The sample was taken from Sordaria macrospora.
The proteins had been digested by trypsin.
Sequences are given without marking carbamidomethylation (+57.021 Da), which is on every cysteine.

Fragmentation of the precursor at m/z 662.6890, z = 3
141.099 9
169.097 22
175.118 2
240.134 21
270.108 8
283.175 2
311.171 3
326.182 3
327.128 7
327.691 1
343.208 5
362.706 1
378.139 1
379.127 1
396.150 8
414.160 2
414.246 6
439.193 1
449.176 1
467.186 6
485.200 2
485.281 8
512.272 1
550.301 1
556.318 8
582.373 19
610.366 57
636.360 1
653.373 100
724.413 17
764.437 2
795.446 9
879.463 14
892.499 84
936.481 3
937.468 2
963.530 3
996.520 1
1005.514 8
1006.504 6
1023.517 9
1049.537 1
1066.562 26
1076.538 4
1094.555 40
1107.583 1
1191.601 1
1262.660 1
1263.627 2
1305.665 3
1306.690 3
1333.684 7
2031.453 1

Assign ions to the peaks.
175.118: y1, 343.208: y3, 485.281: y5, 556.318: y6, 653.373: y7, 724.413: y8, 362.706: y8^2, 795.446: y9, 892.499: y10, 963.530: y11, 1107.583: y13, 414.246: b4, 610.366: b6, 764.437: b8, 879.463: b9, 936.481: b10, 1023.517: b11, 512.272: b11^2, 1094.555: b12, 1191.601: b13, 1262.660: b14, 1333.684: b15, 326.182: y3-17, 1005.514: b11-18, 1006.504: b11-17, 1076.538: b12-18, 582.373: a6, 1066.562: a12, 169.097: int(AP), 240.134: int(APA), 270.108: int(PGD), 311.171: int(APAA), 327.128: int(PGDG), 414.160: int(PGDGS), 485.200: int(PGDGSA)

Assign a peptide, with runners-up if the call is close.
* RLGSPVPGDGSAPAAPAAAPAR, 99%

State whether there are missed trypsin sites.
missed=1; after R1.

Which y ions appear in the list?
y1, y3, y5, y6, y7, y8, y9, y10, y11 and y13.